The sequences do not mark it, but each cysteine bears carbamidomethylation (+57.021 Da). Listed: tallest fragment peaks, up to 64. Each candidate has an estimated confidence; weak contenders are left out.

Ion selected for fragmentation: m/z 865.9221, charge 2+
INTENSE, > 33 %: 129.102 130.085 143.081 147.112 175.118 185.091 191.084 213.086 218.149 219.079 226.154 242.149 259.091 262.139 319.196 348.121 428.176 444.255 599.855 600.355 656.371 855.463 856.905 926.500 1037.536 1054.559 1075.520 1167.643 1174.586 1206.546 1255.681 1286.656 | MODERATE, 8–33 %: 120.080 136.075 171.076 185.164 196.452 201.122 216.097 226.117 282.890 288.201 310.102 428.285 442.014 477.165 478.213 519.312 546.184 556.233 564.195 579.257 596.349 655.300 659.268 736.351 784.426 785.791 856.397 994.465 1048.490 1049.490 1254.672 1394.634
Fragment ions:
m/z 147.112: y1 +K
m/z 218.149: y2 +A
m/z 319.196: y3 +T
m/z 519.312: y5 +SI
m/z 656.371: y6 +H
m/z 784.426: y7 +Q
m/z 855.463: y8 +A
m/z 926.500: y9 +A
m/z 1054.559: y10 +Q
m/z 1167.643: y11 +L
m/z 1254.672: y12 +S
m/z 219.079: b2 +SM
m/z 348.121: b3 +E
m/z 477.165: b4 +E
m/z 564.195: b5 +S
m/z 129.102: y1-H2O
m/z 130.085: y1-NH3
m/z 201.122: y2-NH3
m/z 1037.536: y10-NH3
m/z 546.184: b5-H2O
m/z 659.268: b6-H2O
m/z 1394.634: b13-H2O
m/z 191.084: a2
m/z 856.905: precursor-H2O++
m/z 143.081: internal AA
m/z 242.149: internal LQ
m/z 259.091: internal EE
m/z 1255.681: y12 iso1
Matches:
#1 SMEESLQAAQHSITAK, 0.99
PTMs: none; Elemental formula: C71H119N21O27S; Calculated mass: 1729.8305 Da; Error: -0.5 ppm; Intensity explained: 53%; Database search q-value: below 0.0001; Protein: Kinectin 1 (KTN1, A0A671USX8); Position in protein: 803-818; Measured neutral mass: 1729.830 Da; Order not fixed by the main ion series: S1-M2, S12-I13

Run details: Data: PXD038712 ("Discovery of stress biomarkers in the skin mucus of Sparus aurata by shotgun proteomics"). The sample is from Sparus aurata. Experimental condition: material: skin mucus; treatment: hypoxia. The protease used was trypsin. The instrument in this experiment was Q Exactive.